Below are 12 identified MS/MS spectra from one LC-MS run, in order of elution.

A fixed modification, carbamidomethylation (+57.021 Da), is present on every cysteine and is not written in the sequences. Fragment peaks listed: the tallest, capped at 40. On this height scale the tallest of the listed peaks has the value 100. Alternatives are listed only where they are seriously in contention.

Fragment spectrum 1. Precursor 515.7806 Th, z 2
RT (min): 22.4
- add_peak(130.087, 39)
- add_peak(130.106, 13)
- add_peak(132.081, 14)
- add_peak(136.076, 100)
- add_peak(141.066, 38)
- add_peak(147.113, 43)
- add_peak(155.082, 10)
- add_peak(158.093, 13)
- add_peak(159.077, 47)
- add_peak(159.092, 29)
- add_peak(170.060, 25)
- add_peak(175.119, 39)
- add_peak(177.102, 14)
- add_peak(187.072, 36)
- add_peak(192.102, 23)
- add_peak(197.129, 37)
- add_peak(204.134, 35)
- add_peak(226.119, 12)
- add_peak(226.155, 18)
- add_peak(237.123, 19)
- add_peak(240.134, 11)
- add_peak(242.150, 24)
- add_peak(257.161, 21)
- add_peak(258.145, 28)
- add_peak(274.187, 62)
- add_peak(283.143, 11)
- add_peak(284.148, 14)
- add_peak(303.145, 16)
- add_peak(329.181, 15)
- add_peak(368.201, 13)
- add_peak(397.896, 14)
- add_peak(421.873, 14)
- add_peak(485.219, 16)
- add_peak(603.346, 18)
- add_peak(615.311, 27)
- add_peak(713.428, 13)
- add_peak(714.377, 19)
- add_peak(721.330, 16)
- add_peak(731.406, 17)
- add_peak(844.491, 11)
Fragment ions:
147.113 y1 +K
603.346 y5
731.406 y6 +Q
844.491 y7 +I
187.072 b2 +GE
130.087 y1-17
257.161 y2-18
258.145 y2-17
714.377 y6-17
159.077 a2
329.181 internal NTL
Suggested sequence: GEIQNTLQK
Chance of being right: 0.99
Also possible: none found
Monoisotopic mass: 1029.5455 Da | Backbone bonds with an ion: 4 of 8 | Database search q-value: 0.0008 | Taxon: Equus caballus

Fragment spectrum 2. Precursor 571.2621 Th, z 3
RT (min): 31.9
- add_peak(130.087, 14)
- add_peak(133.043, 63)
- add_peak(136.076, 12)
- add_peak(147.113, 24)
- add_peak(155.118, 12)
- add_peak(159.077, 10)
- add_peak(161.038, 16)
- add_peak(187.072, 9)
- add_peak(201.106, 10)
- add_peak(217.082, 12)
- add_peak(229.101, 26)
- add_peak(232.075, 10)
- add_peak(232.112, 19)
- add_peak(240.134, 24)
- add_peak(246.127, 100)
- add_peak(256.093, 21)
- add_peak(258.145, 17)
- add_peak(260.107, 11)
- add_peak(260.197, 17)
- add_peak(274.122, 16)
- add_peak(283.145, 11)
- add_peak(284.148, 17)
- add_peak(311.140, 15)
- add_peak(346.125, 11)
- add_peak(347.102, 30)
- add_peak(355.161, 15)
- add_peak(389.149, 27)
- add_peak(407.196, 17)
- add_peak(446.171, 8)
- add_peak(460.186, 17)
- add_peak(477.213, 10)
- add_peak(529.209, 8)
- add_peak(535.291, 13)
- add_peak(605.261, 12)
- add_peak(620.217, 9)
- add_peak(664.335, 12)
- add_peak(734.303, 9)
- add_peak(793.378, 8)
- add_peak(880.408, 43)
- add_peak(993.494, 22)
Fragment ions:
147.113 y1 +K
407.196 y3 +ME
535.291 y4 +K
664.335 y5 +E
793.378 y6 +E
880.408 y7 +S
993.494 y8 +I
274.122 b2 +CL
389.149 b3 +D
460.186 b4 +A
620.217 b5 +C
130.087 y1-17
258.145 y2-18
133.043 a1
246.127 a2
159.077 internal DA-28
187.072 internal DA
217.082 internal SE
232.075 internal AC
232.112 internal CV-28
260.107 internal CV
346.125 internal SEE
347.102 internal DAC
446.171 internal DACV
Suggested sequence: CLDACVISEEKMEK
Chance of being right: 0.99
Also possible: none found
Monoisotopic mass: 1710.7627 Da | Backbone bonds with an ion: 11 of 13 | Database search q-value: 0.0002 | Taxon: Equus caballus

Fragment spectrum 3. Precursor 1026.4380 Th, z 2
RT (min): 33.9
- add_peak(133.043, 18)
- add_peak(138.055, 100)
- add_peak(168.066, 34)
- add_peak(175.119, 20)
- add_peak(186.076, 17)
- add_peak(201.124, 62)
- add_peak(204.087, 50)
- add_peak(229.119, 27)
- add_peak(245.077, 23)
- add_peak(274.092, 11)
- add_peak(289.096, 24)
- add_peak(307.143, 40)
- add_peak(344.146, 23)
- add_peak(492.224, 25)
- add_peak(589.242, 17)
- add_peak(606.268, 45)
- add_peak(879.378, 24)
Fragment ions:
307.143 y2 +CK
492.224 y4 +GQ
606.268 y5 +N
879.378 y7 +CI
229.119 b2 +DI
344.146 b3 +D
589.242 y5-17
201.124 a2
245.077 internal DE
289.096 internal CQ
133.043 imm C(cam)
Suggested sequence: DIDECQQGNLCINGQCK
Chance of being right: 0.90
Also possible: none found
Monoisotopic mass: 2050.8507 Da | Backbone bonds with an ion: 6 of 16 | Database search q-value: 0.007 | Taxon: Equus caballus

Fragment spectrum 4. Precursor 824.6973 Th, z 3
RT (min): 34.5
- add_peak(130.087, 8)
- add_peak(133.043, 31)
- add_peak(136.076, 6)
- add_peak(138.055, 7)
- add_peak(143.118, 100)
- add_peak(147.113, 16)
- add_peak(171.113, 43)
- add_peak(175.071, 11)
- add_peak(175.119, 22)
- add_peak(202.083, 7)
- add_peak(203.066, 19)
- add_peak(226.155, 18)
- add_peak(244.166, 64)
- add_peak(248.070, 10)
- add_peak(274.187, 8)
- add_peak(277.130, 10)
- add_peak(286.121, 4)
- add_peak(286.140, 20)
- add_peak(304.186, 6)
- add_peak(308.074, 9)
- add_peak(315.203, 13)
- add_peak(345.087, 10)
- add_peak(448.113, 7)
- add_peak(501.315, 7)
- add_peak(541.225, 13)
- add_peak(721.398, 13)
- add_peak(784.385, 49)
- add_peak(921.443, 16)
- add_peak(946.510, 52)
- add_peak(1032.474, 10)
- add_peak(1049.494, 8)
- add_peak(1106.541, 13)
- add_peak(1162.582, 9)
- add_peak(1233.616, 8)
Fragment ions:
147.113 y1 +K
244.166 y2 +P
315.203 y3 +A
784.385 y7
921.443 y8 +H
1049.494 y9 +Q
1162.582 y10 +I
1233.616 y11 +A
171.113 b2 +GI
286.140 b3 +D
130.087 y1-17
226.155 y2-18
1032.474 y9-17
143.118 a2
175.071 internal DS-28
202.083 internal SGG
203.066 internal DS
248.070 internal SC
448.113 internal CDGD
541.225 internal PNEEA
133.043 imm C(cam)
Suggested sequence: GIDSCDGDSGGAFAIQHPNEEAPK
Chance of being right: 0.90
Also possible: none found
Monoisotopic mass: 2471.0659 Da | Backbone bonds with an ion: 10 of 23 | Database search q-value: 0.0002 | Taxon: Equus caballus
Another precursor seems to contribute: FSCM(ox)CPQGYQVVR, charge 2, m/z 824.36; its peaks: y1 175.119, y2 274.187, y4 501.315, y6 721.398, y8 946.510, y9 1106.541

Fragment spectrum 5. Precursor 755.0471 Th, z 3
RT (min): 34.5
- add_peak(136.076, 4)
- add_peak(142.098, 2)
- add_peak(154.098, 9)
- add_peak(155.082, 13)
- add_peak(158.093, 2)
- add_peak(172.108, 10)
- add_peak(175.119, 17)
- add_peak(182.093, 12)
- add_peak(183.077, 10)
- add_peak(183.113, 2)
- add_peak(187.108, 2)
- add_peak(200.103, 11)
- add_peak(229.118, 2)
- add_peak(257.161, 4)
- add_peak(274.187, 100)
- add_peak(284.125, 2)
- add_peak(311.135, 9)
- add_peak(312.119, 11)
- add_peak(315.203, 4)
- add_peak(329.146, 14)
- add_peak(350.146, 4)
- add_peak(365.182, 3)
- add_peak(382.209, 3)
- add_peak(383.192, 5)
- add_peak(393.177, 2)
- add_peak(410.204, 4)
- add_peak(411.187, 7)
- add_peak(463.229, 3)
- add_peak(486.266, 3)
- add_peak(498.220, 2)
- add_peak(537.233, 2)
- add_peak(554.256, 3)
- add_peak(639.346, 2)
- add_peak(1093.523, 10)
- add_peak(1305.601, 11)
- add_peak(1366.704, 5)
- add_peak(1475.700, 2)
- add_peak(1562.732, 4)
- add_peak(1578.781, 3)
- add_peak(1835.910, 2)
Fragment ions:
175.119 y1 +R
274.187 y2 +V
486.266 y4 +PD
1366.704 y11
1578.781 y13 +PD
1835.910 y16 +SGI
200.103 b2 +QA
329.146 b3 +E
158.093 y1-17
257.161 y2-17
182.093 b2-18
183.077 b2-17
311.135 b3-18
312.119 b3-17
410.204 b4-18
411.187 b4-17
498.220 b5-17
554.256 b6-18
172.108 a2
187.108 internal VS
229.118 internal EV
350.146 internal PDH
383.192 internal GIPD
463.229 internal IPDH
Suggested sequence: QAEVSGIPDHLTNCVRPDVR
Chance of being right: 0.90
Also possible: none found
Monoisotopic mass: 2262.1175 Da | Backbone bonds with an ion: 8 of 19 | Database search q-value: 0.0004 | Taxon: Equus caballus

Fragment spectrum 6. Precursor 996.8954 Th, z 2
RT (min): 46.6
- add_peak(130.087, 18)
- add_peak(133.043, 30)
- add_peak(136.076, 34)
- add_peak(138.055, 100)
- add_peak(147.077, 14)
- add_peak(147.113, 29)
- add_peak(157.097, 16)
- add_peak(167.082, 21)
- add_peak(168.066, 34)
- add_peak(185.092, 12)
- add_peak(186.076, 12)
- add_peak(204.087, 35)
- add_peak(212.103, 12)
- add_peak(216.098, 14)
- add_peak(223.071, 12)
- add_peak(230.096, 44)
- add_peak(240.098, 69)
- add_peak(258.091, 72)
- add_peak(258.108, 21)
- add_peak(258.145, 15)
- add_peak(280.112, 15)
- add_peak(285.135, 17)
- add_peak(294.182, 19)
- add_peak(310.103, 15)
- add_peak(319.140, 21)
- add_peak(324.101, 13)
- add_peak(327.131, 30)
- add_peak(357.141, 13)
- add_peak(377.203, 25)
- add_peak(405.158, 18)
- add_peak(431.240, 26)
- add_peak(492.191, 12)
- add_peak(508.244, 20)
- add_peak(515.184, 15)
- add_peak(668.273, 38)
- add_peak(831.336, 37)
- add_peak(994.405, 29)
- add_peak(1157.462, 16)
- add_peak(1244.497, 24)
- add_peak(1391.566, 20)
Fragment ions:
147.113 y1 +K
377.203 y3 +TE
508.244 y4 +M
668.273 y5 +C
831.336 y6 +Y
994.405 y7 +Y
1157.462 y8 +Y
1244.497 y9 +S
1391.566 y10 +F
258.108 b2 +EQ
130.087 y1-17
258.145 y2-18
240.098 b2-18
327.131 b3-18
157.097 internal SP-28
167.082 internal SP-18
185.092 internal SP
216.098 internal QS
230.096 internal PC-28
258.091 internal PC
324.101 internal YC
405.158 internal PCF
492.191 internal SPCF
133.043 imm C(cam)
136.076 imm Y
Suggested sequence: EQSPCFSYYYCMTEK
Chance of being right: 0.99
Also possible: none found
Monoisotopic mass: 1991.7740 Da | Backbone bonds with an ion: 10 of 14 | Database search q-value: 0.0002 | Taxon: Equus caballus

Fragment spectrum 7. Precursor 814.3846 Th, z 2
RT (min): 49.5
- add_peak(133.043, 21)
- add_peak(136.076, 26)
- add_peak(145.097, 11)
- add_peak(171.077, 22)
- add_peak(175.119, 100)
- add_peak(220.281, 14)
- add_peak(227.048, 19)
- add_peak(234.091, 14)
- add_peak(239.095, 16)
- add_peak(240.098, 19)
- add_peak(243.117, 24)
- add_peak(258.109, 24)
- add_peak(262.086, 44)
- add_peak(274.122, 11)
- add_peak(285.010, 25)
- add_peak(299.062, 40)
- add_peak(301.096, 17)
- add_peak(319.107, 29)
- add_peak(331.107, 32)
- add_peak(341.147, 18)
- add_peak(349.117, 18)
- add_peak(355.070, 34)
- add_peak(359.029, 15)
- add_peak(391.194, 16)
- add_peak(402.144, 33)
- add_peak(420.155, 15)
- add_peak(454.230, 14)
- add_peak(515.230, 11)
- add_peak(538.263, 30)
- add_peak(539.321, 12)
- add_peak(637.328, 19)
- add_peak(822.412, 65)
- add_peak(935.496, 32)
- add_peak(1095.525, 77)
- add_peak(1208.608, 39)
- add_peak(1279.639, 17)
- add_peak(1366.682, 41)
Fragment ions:
175.119 y1 +R
391.194 y3 +TD
538.263 y4 +F
637.328 y5 +V
822.412 y7 +GQ
935.496 y8 +L
1095.525 y9 +C
1208.608 y10 +L
1279.639 y11 +A
1366.682 y12 +S
262.086 b2 +TC
349.117 b3 +S
420.155 b4 +A
331.107 b3-18
402.144 b4-18
515.230 b5-18
234.091 a2
274.122 internal LC
301.096 internal CSA-18
319.107 internal CSA
133.043 imm C(cam)
Suggested sequence: TCSALCLGQVFTDR
Chance of being right: 0.99
Also possible: none found
Monoisotopic mass: 1626.7494 Da | Backbone bonds with an ion: 10 of 13 | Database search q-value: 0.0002 | Taxon: Equus caballus

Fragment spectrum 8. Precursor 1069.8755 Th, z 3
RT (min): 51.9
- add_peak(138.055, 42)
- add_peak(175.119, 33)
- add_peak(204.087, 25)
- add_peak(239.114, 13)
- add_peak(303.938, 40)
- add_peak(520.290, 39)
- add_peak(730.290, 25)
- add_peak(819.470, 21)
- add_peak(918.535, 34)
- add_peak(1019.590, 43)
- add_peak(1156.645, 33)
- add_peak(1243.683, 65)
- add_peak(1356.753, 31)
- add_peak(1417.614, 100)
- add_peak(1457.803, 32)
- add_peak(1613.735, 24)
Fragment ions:
175.119 y1 +R
520.290 y4 +PTF
819.470 y7 +VSL
918.535 y8 +V
1019.590 y9 +T
1156.645 y10 +H
1243.683 y11 +S
1356.753 y12 +I
1457.803 y13 +T
730.290 b6
1417.614 b12
1613.735 b14 +PV
239.114 internal HT
Suggested sequence: SCRPNDVTCVLDPVHTISHTVVSLPTFR
Chance of being right: 0.90
Also possible: none found
Monoisotopic mass: 3206.5965 Da | Backbone bonds with an ion: 12 of 27 | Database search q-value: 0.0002 | Taxon: Equus caballus

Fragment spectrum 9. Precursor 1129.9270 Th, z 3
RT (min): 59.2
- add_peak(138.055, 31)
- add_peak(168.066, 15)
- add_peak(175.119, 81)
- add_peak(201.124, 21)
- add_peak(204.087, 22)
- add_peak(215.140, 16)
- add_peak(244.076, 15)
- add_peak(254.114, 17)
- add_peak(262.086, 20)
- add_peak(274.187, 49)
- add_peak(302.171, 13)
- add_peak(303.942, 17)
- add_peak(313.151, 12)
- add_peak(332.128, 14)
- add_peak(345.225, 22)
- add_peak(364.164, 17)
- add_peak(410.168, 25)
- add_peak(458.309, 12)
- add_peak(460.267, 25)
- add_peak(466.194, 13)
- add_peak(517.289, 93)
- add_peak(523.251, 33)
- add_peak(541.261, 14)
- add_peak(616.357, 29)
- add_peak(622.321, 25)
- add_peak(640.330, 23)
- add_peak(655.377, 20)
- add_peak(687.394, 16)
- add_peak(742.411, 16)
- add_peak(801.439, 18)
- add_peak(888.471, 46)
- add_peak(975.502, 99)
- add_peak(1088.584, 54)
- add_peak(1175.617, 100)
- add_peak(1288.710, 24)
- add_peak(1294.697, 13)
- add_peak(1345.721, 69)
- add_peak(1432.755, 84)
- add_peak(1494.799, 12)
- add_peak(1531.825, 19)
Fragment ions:
175.119 y1 +R
274.187 y2 +V
460.267 y3 +W
517.289 y4 +G
616.357 y5 +V
687.394 y6 +A
801.439 y7 +N
888.471 y8 +S
975.502 y9 +S
1088.584 y10 +L
1175.617 y11 +S
1288.710 y12 +L
1345.721 y13 +G
1432.755 y14 +S
1531.825 y15 +V
541.261 b6
640.330 b7 +V
1294.697 b13
410.168 b5-18
523.251 b6-18
622.321 b7-18
201.124 internal LS
215.140 internal TL
244.076 internal TC-18
262.086 internal TC
302.171 internal TLS
313.151 internal PSQ
Suggested sequence: ESGPGLVKPSQTLSLTCTVSGLSLSSNAVGWVR
Chance of being right: 0.99
Also possible: none found
Monoisotopic mass: 3386.7504 Da | Backbone bonds with an ion: 18 of 32 | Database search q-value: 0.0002 | Taxon: Equus caballus

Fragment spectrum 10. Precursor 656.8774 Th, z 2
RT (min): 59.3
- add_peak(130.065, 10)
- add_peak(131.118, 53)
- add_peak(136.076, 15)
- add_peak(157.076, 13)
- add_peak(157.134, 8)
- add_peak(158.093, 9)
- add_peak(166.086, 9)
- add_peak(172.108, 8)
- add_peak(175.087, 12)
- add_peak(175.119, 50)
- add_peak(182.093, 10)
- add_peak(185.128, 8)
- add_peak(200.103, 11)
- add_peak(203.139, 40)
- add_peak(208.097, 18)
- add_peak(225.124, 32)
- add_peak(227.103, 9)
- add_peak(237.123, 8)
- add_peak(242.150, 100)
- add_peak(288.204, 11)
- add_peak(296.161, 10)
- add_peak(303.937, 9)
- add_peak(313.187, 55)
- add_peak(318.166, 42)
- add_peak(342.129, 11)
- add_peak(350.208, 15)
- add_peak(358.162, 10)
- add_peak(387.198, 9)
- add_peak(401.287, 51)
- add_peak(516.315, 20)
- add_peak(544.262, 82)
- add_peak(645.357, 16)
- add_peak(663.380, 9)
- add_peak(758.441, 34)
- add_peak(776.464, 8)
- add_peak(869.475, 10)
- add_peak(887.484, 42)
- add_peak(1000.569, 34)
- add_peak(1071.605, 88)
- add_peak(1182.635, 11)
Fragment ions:
175.119 y1 +R
288.204 y2 +L
401.287 y3 +L
516.315 y4 +D
645.357 y5 +E
758.441 y6 +L
887.484 y7 +E
1000.569 y8 +I
1071.605 y9 +A
242.150 b2 +IQ
313.187 b3 +A
158.093 y1-17
869.475 y7-18
1182.635 y10-17
225.124 b2-17
296.161 b3-17
157.134 internal AI-28
172.108 internal QA-28
185.128 internal AI
200.103 internal QA
358.162 internal LED
Suggested sequence: IQAIELEDLLR
Chance of being right: 0.99
Also possible: none found
Monoisotopic mass: 1311.7398 Da | Backbone bonds with an ion: 9 of 10 | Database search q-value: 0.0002 | Taxon: Equus caballus

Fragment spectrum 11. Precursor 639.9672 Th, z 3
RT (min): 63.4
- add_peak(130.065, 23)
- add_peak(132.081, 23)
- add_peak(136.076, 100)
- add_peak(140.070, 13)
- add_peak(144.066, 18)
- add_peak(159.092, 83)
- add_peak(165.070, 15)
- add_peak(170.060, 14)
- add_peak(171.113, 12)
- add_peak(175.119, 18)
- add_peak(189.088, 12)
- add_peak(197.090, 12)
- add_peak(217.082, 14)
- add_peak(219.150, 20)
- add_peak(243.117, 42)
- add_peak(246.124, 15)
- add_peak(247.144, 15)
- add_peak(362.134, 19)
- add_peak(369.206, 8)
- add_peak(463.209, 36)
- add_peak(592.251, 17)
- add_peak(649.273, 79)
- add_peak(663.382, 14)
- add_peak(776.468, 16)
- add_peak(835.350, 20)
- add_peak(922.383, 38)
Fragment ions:
175.119 y1 +R
463.209 y4 +GCA
592.251 y5 +E
649.273 y6 +G
835.350 y7 +W
922.383 y8 +S
217.082 b2 +DT
362.134 b3-18
189.088 a2
171.113 internal GI
219.150 internal FV-28
247.144 internal FV
136.076 imm Y
159.092 imm W
Suggested sequence: DTYFVTGIVSWGEGCAR
Chance of being right: 0.90
Also possible: none found
Monoisotopic mass: 1916.8727 Da | Backbone bonds with an ion: 7 of 16 | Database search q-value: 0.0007 | Taxon: Equus caballus

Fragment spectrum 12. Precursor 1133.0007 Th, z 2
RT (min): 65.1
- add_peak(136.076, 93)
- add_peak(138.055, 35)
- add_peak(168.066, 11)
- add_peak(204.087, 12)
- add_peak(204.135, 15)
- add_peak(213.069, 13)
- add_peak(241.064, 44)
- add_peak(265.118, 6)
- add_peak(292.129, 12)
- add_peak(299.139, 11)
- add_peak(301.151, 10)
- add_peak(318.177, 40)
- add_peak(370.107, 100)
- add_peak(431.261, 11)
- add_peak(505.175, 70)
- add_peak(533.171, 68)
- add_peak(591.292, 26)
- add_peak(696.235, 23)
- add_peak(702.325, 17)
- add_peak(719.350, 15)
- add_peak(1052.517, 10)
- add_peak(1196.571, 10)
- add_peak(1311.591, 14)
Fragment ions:
204.135 y2 +GK
318.177 y3 +N
431.261 y4 +I
591.292 y5 +C
719.350 y6 +Q
1052.517 y9 +SFV
1196.571 y11 +GS
1311.591 y12 +D
301.151 y3-17
702.325 y6-17
136.076 imm Y
Suggested sequence: CPEYYQLDGSSFVQCINGK
Chance of being right: 0.90
Also possible: none found
Monoisotopic mass: 2263.9878 Da | Backbone bonds with an ion: 8 of 18 | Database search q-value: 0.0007 | Taxon: Equus caballus

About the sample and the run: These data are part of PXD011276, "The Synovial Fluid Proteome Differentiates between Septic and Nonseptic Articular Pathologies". Sampled organism(s): Equus caballus. Conditions of this sample: material: synovial fluid; health: osteochondrosis; extract: ProteoMiner low-abundance protein enrichment, on-bead tryptic digest. The proteins underwent trypsin digestion. The spectra were recorded on Q Exactive.